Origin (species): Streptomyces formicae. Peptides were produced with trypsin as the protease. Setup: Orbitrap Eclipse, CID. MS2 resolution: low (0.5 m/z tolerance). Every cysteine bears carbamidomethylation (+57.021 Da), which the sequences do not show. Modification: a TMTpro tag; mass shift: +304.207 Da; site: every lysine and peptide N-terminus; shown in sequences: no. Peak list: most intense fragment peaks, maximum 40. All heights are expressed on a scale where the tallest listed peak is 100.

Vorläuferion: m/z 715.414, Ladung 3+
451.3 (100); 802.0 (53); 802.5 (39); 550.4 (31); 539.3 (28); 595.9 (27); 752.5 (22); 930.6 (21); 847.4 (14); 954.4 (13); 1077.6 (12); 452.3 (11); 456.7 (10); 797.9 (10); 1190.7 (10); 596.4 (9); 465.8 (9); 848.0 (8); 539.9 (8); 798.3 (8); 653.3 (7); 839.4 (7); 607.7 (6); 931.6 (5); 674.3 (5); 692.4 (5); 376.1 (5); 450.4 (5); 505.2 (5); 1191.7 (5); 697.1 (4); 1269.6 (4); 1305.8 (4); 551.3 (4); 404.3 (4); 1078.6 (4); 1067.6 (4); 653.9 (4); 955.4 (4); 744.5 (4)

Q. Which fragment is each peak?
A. y1 = 451.3, y2 = 550.4, y4 = 839.4, y5 = 954.4, y6 = 1067.6, y7 2+ = 607.7, b1 = 404.3, b4 = 744.5, b6 = 930.6, b6 2+ = 465.8, b7 = 1077.6, b7 2+ = 539.3, b8 = 1190.7, b8 2+ = 595.9, b9 = 1305.8, b9 2+ = 653.3, b11 2+ = 797.9, b12 2+ = 847.4, b6-H2O 2+ = 456.7, y1 isotope = 452.3, y2 isotope = 551.3, b6 isotope = 931.6, y5 isotope = 955.4, b7 isotope = 1078.6, b8 isotope = 1191.7

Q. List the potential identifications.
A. VLLNSVFLDECVK
How sure: 0.99

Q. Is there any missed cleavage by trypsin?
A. Zero.